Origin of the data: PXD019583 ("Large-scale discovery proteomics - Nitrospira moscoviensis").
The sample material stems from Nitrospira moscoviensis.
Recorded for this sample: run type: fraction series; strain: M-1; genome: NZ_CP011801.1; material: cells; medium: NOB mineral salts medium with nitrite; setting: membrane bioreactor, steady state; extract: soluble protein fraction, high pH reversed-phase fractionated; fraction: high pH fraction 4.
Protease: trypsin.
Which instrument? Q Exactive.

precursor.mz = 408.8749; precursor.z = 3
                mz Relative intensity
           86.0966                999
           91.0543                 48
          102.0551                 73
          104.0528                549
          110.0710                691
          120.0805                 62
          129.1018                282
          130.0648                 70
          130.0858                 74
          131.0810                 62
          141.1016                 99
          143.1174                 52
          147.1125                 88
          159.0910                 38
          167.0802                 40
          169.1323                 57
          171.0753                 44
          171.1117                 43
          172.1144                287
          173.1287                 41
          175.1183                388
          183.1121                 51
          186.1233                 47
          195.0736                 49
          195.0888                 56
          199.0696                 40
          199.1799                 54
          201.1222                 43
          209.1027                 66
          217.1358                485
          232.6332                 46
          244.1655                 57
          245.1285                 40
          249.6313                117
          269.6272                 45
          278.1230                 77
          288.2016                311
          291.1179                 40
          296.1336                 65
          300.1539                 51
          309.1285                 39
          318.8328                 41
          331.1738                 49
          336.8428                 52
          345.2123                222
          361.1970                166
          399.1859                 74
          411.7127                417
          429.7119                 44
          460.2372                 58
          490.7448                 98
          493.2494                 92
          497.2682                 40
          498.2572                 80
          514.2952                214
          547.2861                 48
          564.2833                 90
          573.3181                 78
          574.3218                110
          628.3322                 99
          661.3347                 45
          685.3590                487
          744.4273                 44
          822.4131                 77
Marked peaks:
m/z 175.1183: y1
m/z 288.2016: y2
m/z 514.2952: y4
m/z 628.3322: y5
m/z 685.3590: y6
m/z 822.4131: y7
m/z 411.7127: y7++
m/z 490.7448: y9++
m/z 547.2861: y10++
m/z 245.1285: b2
m/z 497.2682: y4-NH3
m/z 217.1358: a2
m/z 173.1287: int. LS-CO
m/z 183.1121: int. LS-H2O
m/z 201.1222: int. LS
m/z 209.1027: int. AH
m/z 278.1230: int. SAH-H2O
m/z 296.1336: int. SAH
m/z 309.1285: int. HGN
m/z 86.0966: immonium L/I
m/z 102.0551: immonium E
m/z 104.0528: immonium M
m/z 110.0710: immonium H
Proposed peptide: MLSAHGNPELR
How sure: firm
Matched intensity: 63% | Backbone bonds with an ion: 8 of 10 | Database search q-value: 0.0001 | Protein: Addiction module antidote protein (NITMOv2_0923, A0A0K2G9T5) | Residues: 68-78 | Taxon: Nitrospira moscoviensis | Observed mass: 1223.603 Da | Stretches of unproven order: S3-A4, P8-E9